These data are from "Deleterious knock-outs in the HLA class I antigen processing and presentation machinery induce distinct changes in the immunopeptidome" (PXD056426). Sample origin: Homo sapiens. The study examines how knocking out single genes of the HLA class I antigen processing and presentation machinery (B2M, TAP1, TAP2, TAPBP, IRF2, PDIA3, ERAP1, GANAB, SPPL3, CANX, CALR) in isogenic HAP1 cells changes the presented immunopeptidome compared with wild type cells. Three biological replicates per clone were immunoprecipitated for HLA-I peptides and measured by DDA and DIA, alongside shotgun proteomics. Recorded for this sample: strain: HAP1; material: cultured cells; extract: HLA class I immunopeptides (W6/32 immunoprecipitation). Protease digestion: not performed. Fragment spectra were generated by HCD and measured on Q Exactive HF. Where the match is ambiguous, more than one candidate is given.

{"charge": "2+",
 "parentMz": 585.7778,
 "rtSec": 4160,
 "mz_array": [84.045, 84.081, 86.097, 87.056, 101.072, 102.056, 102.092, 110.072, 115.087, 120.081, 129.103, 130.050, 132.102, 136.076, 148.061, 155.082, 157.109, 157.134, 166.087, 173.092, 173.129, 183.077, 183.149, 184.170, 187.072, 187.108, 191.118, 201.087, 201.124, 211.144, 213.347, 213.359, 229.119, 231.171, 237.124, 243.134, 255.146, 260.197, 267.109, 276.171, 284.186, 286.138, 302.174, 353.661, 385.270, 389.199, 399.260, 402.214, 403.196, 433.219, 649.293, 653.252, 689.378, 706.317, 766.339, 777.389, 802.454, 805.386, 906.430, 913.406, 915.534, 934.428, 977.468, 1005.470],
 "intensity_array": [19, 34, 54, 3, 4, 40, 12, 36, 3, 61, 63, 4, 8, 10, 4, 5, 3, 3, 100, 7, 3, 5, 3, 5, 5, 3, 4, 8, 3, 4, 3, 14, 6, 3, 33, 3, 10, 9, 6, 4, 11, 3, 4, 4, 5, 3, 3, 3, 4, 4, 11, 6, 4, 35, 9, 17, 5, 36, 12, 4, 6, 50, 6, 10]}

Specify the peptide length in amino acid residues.
Its length is 10 residues.

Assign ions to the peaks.
166.087 = y1; 237.124 = y2; 433.219 = b3; 649.293 = b5; 706.317 = b6; 353.661 = b6^2; 805.386 = b7; 403.196 = b7^2; 934.428 = b8; 1005.470 = b9; 777.389 = a7; 906.430 = a8; 977.468 = a9; 173.092 = int. EA-CO; 183.077 = int. EA-H2O; 187.072 = int. EG; 201.087 = int. EA; 201.124 = int. VE-CO; 229.119 = int. VE; 286.138 = int. EGV; 84.045 = imm E-H2O; 102.056 = imm E; 120.081 = imm F

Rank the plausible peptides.
REFSEGVEAF - near certain

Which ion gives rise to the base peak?
m/z 166.087 is assigned as y1, that is, the last residue (F), charge 1+.